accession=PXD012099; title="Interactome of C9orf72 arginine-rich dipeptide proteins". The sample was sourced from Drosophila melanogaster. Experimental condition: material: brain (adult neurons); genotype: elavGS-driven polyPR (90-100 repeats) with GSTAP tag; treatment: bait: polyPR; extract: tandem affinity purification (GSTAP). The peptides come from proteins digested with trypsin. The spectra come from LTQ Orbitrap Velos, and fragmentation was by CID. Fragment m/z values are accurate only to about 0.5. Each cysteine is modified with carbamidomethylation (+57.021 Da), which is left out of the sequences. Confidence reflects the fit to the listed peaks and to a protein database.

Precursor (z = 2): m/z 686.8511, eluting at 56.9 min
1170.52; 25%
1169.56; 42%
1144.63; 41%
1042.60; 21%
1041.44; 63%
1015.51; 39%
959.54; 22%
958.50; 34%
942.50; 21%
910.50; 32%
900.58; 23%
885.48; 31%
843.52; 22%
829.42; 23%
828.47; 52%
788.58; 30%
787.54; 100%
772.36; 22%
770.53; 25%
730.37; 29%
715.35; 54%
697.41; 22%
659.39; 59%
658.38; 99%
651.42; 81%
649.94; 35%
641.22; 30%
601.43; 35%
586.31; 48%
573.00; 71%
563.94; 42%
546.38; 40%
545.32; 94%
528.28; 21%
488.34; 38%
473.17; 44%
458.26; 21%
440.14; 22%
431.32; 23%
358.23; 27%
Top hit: not identified
Neutral mass: 1371.688 Da